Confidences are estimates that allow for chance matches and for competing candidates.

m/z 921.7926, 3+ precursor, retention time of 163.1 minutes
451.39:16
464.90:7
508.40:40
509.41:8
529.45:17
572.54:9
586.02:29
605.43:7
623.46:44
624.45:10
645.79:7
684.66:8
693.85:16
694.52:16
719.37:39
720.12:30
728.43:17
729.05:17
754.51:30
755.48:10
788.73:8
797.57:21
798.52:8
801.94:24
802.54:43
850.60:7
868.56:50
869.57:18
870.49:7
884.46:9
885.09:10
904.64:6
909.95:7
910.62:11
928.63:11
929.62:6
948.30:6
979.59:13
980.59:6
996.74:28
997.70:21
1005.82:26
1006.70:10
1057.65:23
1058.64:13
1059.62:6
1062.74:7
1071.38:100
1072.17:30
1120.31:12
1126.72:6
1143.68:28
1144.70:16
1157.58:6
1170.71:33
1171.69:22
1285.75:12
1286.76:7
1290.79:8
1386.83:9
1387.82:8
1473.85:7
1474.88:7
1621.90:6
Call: (tmtpro)-EYSLMEIDTSFFQNMDGK(tmtpro), 99%
PTMs: a TMTpro tag on the N-terminus and a TMTpro tag on K18 | Elemental formula: C110[13C]14H189N23[15N]4O39S2 | Calculated mass: 2762.3429 Da | Intensity explained: 72% | Bonds covered: 14 of 17 | From protein: Friend leukemia integration 1 transcription factor (FLI1, Q01543) | Residues the ladder does not order: E1-L4
Assigned peaks: b15++ 1071.38, y5 868.56, y3 623.46, y2 508.40, b7 1170.71, y4 754.51, b7++ 586.02, y6 or b14-H2O++ 996.74, y7 1143.68, b14++ 1005.82, b11-H2O++ 801.94, b6 1057.65, b7 iso1 1171.69, b4 797.57, y5 iso1 869.57, b10-H2O++ 728.43, b6++ 529.45, b9++ 693.85, y1 451.39, y7 iso1 1144.70, y6-NH3 979.59, b6 iso1 1058.64, b8 1285.75, b5 928.63, y3 iso1 624.45, y4 iso1 755.48, b9 1386.83, y7++ 572.54, b12++ 884.46, y8 1290.79, b9 iso1 1387.82, y2 iso1 509.41, b4 iso1 798.52, b10 iso1 1474.88, b10 1473.85, y3-H2O 605.43, b8 iso1 1286.76, b5++ 464.90, y5-H2O 850.60, y6-NH3 iso1 980.59, b5 iso1 929.62, y7-NH3 1126.72

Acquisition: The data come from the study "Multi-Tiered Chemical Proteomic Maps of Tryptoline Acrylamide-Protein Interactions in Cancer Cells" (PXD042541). Source organism: Homo sapiens. Sample conditions: strain: Ramos; material: cells. The digestion used trypsin. Fragmentation mode: CID. Fragments were measured at unit resolution, so match them within 0.5 m/z.